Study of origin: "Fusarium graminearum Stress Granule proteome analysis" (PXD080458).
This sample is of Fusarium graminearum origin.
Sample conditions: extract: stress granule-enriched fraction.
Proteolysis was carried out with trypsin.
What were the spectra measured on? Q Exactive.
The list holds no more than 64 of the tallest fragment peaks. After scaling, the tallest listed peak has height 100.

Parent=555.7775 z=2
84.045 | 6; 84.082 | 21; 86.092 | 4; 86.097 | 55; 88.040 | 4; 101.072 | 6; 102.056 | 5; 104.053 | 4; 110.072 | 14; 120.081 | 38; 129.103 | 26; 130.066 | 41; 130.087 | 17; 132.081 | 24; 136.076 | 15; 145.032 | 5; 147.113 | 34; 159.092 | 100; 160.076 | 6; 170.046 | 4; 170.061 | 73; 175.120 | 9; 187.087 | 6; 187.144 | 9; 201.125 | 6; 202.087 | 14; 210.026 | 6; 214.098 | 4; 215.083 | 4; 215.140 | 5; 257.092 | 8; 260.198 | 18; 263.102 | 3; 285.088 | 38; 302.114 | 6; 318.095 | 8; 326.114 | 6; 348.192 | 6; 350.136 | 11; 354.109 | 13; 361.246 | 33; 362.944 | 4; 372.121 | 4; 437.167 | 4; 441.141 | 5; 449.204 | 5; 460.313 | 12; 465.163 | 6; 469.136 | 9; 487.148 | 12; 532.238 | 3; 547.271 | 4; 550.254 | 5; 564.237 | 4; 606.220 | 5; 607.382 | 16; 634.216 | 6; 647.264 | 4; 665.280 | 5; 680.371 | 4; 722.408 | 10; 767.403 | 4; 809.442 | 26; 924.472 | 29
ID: WDSDFVTLK 0.99
Modified residues: none
Calculated monoisotopic mass: 1109.5393 Da
Error: +1.0 ppm
Share of listed intensity explained: 56%
Assigned peaks:
  147.113 y1
  260.198 y2
  361.246 y3
  460.313 y4
  607.382 y5
  722.408 y6
  809.442 y7
  924.472 y8
  302.114 b2
  129.103 y1-H2O
  130.087 y1-NH3
  547.271 precursor-NH3²⁺
  187.144 internal TL-CO
  201.125 internal VT
  215.140 internal TL
  263.102 internal DF
  318.095 internal DSD
  348.192 internal FVT
  350.136 internal SDF
  449.204 internal SDFV
  465.163 internal DSDF
  84.082 Imm-K-NH3
  86.097 Imm-L/I
  88.040 Imm-D
  120.081 Imm-F
  159.092 Imm-W